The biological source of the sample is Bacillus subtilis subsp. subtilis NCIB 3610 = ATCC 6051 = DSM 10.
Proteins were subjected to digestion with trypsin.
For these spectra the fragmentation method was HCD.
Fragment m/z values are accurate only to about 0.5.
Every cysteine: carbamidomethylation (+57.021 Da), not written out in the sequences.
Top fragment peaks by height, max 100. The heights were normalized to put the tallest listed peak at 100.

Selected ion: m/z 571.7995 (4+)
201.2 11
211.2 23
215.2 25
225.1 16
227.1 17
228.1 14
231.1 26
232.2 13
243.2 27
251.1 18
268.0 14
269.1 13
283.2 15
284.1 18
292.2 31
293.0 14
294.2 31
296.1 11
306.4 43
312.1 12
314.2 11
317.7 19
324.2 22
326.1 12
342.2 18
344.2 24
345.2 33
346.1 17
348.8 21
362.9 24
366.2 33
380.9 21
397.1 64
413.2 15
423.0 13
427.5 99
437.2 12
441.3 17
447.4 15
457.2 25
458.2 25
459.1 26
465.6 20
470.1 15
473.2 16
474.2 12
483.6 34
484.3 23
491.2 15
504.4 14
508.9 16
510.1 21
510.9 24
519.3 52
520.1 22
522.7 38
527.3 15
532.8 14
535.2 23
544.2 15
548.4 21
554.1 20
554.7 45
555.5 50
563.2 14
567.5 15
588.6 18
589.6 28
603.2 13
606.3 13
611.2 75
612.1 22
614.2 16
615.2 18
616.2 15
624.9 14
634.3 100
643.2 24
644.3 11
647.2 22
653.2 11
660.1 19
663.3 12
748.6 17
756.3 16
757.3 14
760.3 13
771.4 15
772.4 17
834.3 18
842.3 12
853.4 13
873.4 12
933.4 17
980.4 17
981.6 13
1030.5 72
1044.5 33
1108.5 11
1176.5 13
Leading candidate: ERMGHIELAAPVSHIWYFK - 99%
Modified residues: none
Elemental formula: C107H158N28O26S
Monoisotopic mass: 2283.1623 Da
Error: +2.9 ppm
Share of listed intensity explained: 25%
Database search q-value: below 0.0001
Precursor neutral mass: 2283.169 Da
Order not fixed by the main ion series: E1-H5, I6-E7, S13-H14, F18-K19
Peak identities: 427.5 [b7^2+], 611.2 [b5], 519.3 [b9^2+], 554.7 [b10^2+], 306.4 [b5^2+], 483.6 [b8^2+], 294.2 [y2], 457.2 [y3], 643.2 [y4], 612.1 [b5 iso1], 980.4 [y7], 756.3 [y5], 603.2 [b11^2+], 1176.5 [y9], 853.4 [b7], 981.6 [y7 iso1], 1108.5 [b10], 644.3 [y4 iso1]